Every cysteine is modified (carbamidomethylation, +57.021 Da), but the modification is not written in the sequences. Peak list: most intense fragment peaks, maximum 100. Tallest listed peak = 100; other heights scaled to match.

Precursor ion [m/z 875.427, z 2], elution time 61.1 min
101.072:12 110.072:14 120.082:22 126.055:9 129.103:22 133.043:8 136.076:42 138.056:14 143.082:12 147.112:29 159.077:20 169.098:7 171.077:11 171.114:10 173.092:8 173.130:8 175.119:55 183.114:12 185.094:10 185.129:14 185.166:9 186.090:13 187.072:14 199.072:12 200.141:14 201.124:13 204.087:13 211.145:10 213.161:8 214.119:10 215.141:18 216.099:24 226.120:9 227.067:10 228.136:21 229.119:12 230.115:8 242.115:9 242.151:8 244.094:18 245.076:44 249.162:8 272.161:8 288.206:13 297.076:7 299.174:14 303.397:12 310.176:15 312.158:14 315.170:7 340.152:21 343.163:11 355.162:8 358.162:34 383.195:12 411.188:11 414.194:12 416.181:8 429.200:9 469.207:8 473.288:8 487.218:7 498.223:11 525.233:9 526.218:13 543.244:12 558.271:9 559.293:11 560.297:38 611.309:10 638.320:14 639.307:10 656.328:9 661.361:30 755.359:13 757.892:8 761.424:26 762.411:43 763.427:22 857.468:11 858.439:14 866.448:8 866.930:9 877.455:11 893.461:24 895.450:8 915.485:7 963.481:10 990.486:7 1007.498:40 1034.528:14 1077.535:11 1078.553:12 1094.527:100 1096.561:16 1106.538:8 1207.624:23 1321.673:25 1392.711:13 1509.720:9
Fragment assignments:
mz,ion
175.119,y1
227.067,b2-H2O
245.076,b2
288.206,y2
299.174,int. LAN
315.170,int. NLS
340.152,b3-H2O
358.162,b3
411.188,b4-H2O
429.200,b4
473.288,y4
525.233,b5-H2O
526.218,b5-NH3
543.244,b5
638.320,b6-H2O
639.307,b6-NH3
656.328,b6
661.361,y6
762.411,y7
893.461,y8
990.486,y9-NH3
1007.498,y9
1094.527,y10
1207.624,y11
1321.673,y12
1392.711,y13
Shortlist: {"EDLANLSNMTTSNAIR": "confident, 99%"}
Mods: none
Molecular formula: C70H120N22O28S
Calculated monoisotopic mass: 1748.8363 Da
Share of listed intensity explained: 39%
Bond coverage: 12 of 15
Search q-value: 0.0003
Measured neutral mass: 1748.839 Da

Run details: The proteins were cleaved with trypsin. Spectra were acquired by HCD fragmentation.